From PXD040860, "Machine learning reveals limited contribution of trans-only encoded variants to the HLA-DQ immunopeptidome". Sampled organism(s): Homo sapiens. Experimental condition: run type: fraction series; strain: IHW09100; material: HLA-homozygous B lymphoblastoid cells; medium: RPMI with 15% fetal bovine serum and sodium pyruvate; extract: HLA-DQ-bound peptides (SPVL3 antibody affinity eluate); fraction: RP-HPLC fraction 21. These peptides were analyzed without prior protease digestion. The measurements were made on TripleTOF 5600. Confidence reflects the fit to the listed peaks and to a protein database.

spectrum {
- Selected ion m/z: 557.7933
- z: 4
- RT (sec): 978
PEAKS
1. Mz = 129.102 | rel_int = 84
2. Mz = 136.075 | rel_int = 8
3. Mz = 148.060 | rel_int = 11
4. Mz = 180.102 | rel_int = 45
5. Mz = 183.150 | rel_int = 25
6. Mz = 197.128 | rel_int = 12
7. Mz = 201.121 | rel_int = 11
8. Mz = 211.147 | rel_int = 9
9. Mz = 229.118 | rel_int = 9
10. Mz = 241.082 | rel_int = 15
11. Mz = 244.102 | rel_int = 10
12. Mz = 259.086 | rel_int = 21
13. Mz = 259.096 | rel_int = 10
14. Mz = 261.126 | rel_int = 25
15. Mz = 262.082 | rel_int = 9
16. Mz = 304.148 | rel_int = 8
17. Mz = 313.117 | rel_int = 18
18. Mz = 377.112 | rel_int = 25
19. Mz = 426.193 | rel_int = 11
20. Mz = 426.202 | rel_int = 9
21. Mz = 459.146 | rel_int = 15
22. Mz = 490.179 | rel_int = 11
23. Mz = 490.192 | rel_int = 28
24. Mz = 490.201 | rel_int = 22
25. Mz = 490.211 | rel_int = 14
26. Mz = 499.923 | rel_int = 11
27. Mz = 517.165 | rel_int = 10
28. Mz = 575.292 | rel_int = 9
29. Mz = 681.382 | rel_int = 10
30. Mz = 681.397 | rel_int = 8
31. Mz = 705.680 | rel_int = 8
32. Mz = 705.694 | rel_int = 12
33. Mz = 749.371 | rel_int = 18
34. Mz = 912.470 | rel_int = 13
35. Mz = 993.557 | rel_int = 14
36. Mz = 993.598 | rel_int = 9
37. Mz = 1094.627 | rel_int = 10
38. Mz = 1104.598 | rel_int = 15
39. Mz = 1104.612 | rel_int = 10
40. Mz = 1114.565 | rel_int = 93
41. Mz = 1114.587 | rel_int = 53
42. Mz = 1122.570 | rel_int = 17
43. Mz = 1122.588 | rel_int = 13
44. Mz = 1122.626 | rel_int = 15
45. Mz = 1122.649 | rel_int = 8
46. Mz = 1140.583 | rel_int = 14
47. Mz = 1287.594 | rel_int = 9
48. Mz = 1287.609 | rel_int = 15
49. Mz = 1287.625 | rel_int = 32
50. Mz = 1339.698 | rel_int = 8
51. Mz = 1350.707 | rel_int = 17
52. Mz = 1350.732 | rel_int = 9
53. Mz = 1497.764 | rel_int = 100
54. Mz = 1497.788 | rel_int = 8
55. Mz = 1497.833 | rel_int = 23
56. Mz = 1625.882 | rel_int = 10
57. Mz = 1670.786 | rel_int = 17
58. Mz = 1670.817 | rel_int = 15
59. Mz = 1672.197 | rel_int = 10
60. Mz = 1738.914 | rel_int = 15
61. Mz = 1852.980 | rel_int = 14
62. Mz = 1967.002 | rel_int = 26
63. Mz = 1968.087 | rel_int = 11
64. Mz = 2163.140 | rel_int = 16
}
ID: LM(ox)NDIKPIWQRPSKEVEE
Probability correct: 0.90
Molecular formula: C98H158N26O31S | Mass error: +6.0 ppm | Matched intensity: 39% | Cleavages seen: 8 of 17 | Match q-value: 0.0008 | Observed mass: 2227.144 Da | Residues the ladder does not order: N3-D4, P7-I8, W9-E15, V16-E17
Peak annotations: 148.06: y1; 1287.63: y10; 1497.76: y12; 749.37: y12++; 499.92: y12+++; 1625.88: y13; 1738.91: y14; 1968.09: y16; 705.69: y17+++; 261.13: b2; 490.20: b4; 1852.98: b15; 259.10: y2-H2O; 197.13: b2-CH4SO; 426.19: b4-CH4SO; 1114.57: precursor++; 377.11: int M(ox)ND; 490.19: int M(ox)NDI; 681.38: int PIWQR